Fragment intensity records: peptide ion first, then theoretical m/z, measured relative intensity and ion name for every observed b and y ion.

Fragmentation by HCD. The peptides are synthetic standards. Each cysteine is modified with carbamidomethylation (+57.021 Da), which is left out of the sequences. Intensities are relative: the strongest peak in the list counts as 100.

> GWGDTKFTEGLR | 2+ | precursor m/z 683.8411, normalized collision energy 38
175.119 <29> y1
244.108 <38> b2
288.203 <2> y2
301.130 <5> b3
345.224 <35> y3
416.156 <3> b4
425.743 <7> y7++
474.267 <12> y4
476.267 <7> y8++
517.204 <3> b5
533.780 <3> y9++
562.291 <10> y10++
575.315 <42> y5
655.330 <3> y11++
722.383 <100> y6
792.367 <1> b7
850.478 <32> y7
893.415 <1> b8
951.526 <37> y8
1066.553 <11> y9
1123.574 <51> y10

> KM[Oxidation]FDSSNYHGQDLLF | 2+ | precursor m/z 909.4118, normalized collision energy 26
166.086 <1> y1
276.138 <7> b2
279.170 <5> y2
423.206 <2> b3
538.233 <9> b4
563.735 <2> b9++
592.245 <2> b10++
625.265 <2> b5
656.275 <7> b11++
692.361 <3> y6
713.788 <42> b12++
770.330 <69> b13++
826.872 <100> b14++
829.420 <8> y7
845.364 <2> y14++
989.403 <6> b8
992.484 <3> y8
1106.526 <1> y9
1126.462 <9> b9
1183.484 <2> b10
1193.559 <2> y10
1280.591 <6> y11
1395.618 <2> y12

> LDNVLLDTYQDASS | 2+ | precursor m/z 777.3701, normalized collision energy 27
106.050 <10> y1
193.082 <75> y2
229.118 <13> b2
343.161 <73> b3
379.146 <8> y4
442.230 <100> b4
507.205 <19> y5
555.314 <84> b5
668.398 <42> b6
670.268 <17> y6
771.316 <10> y7
783.425 <15> b7
884.472 <14> b8
886.342 <10> y8
999.427 <19> y9
1047.536 <14> b9
1290.621 <10> b11

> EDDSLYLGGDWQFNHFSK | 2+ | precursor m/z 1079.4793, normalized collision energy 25
234.145 <8> y2
360.104 <4> b3
381.213 <12> y3
447.136 <10> b4
518.272 <11> y4
560.220 <18> b5
632.315 <10> y5
661.799 <2> y11++
718.341 <6> y12++
723.283 <26> b6
779.383 <13> y6
799.873 <27> y13++
836.367 <12> b7
856.415 <10> y14++
893.389 <4> b8
899.931 <20> y15++
907.442 <9> y7
950.410 <2> b9
957.444 <15> y16++
1014.958 <4> y17++
1065.437 <6> b10
1093.521 <24> y8
1208.548 <6> y9
1265.570 <24> y10
1322.591 <100> y11
1435.675 <57> y12
1598.739 <31> y13
1711.823 <2> y14
1777.745 <2> b15

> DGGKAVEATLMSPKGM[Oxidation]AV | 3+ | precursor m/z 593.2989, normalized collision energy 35
118.086 <60> y1
173.056 <8> b2
189.123 <62> y2
230.077 <4> b3
309.668 <8> y6++
336.159 <3> y3
358.172 <20> b4
364.682 <8> b8++
393.180 <3> y4
415.206 <13> b9++
429.209 <27> b5
471.748 <4> b10++
521.275 <22> y5
528.278 <43> b6
561.288 <9> y11++
618.328 <100> y6
629.311 <10> b13++
657.320 <37> b7
705.360 <76> y7
721.869 <10> b15++
728.357 <48> b8
774.910 <5> y15++
795.387 <9> b16++
829.405 <53> b9
836.400 <42> y8
942.489 <24> b10
949.485 <8> y9
1073.530 <4> b11

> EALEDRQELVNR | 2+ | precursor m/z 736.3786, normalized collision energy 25
175.119 <24> y1
201.087 <3> b2
289.162 <4> y2
314.171 <2> b3
388.230 <3> y3
457.762 <100> y7++
486.225 <6> b8++
501.314 <19> y4
515.275 <62> y8++
542.767 <3> b9++
579.797 <4> y9++
630.357 <3> y5
636.339 <4> y10++
671.857 <64> y11++
758.416 <10> y6
971.443 <21> b8
1084.527 <4> b9
1183.595 <11> b10
1297.638 <16> b11

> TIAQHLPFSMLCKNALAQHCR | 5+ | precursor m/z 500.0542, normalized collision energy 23
175.119 <2> y1
215.139 <46> b2
236.608 <3> y3++
276.150 <6> b5++
286.176 <1> b3
332.692 <12> b6++
335.150 <3> y2
336.156 <4> y5++
392.698 <2> y6++
414.235 <1> b4
419.869 <1> y10+++
428.216 <1> y7++
457.564 <3> y11+++
472.209 <8> y3
485.238 <5> y8++
501.244 <10> y12+++
530.255 <4> y13+++
549.285 <13> y9++
551.294 <17> b5
579.278 <7> y14+++
609.320 <2> b16+++
611.629 <100> y15+++
620.331 <1> b11++
629.301 <9> y10++
649.323 <20> y16+++
664.378 <5> b6
671.304 <6> y5
685.843 <6> y11++
695.010 <21> y17+++
784.388 <1> y6
794.879 <6> y13++
868.413 <2> y14++
916.939 <5> y15++

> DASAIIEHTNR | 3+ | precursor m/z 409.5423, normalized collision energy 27
175.119 <77> y1
187.071 <46> b2
264.138 <20> y4++
274.103 <6> b3
289.162 <4> y2
328.659 <12> y5++
385.201 <61> y6++
390.210 <32> y3
441.743 <62> y7++
477.262 <41> y8++
520.778 <77> y9++
527.268 <62> y4
656.311 <100> y5
769.395 <85> y6
882.479 <15> y7

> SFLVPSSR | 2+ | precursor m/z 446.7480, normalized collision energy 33
175.119 <12> y1
223.622 <6> y4++
235.108 <37> b2
273.156 <1> y5++
348.192 <18> b3
446.236 <100> y4
545.304 <20> y5
658.388 <30> y6

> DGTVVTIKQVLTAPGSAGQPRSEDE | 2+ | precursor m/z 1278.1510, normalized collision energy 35
274.103 <49> b3
373.172 <45> b4
472.240 <23> b5
573.288 <27> b6
686.372 <8> b7
732.316 <25> y6
814.467 <3> b8
917.396 <11> y8
935.469 <12> y18++
942.525 <32> b9
988.433 <7> y9
992.011 <3> y19++
1041.594 <19> b10
1075.465 <4> y10
1132.487 <6> y11
1204.624 <5> b24++
1220.638 <3> y24++
1229.539 <100> y12
1300.576 <26> y13
1326.763 <4> b13
1401.624 <25> y14
1514.708 <17> y15
1613.777 <6> y16

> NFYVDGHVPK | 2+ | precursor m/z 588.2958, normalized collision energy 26
244.166 <34> y2
262.119 <40> b2
425.182 <32> b3
457.740 <14> y8++
531.274 <6> y9++
537.314 <6> y5
652.341 <33> y6
751.410 <64> y7
833.358 <7> b7
914.473 <100> y8
932.426 <26> b8

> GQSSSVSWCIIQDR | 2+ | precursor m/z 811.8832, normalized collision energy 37
175.119 <39> y1
186.087 <37> b2
273.119 <14> b3
290.146 <9> y2
360.151 <1> b4
418.204 <22> y3
447.183 <1> b5
495.745 <1> y7++
531.289 <26> y4
546.252 <1> b6
644.373 <18> y5
804.403 <43> y6
990.483 <40> y7
1077.515 <100> y8
1176.583 <23> y9
1263.615 <20> y10
1350.647 <12> y11
1437.679 <14> y12

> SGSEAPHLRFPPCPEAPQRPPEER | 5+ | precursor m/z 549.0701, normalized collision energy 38
145.061 <31> b2
175.119 <36> y1
232.093 <3> b3
304.162 <40> y2
314.158 <3> y5++
336.846 <6> y8+++
361.517 <2> b10+++
435.890 <6> y11+++
456.238 <5> y7++
468.238 <6> b9++
504.765 <48> y8++
530.257 <4> y4
540.283 <72> y9++
541.773 <6> b10++
553.935 <5> y14+++
590.299 <4> b11++
604.805 <19> y10++
627.310 <34> y5
653.331 <100> y11++
692.686 <12> y17+++
718.841 <4> b13++
733.346 <14> y12++
738.373 <12> y18+++
770.724 <38> y19+++
781.873 <14> y13++
794.403 <13> y20+++
830.399 <7> y14++
837.417 <5> y21+++
903.933 <4> y15++

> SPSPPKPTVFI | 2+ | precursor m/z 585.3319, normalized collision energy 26
132.102 <30> y1
185.092 <32> b2
272.124 <23> b3
279.170 <71> y2
446.250 <10> b9++
449.773 <23> y8++
493.289 <9> y9++
519.785 <21> b10++
541.816 <9> y10++
801.487 <21> y7
891.493 <100> b9
898.540 <49> y8
985.572 <26> y9
1038.562 <44> b10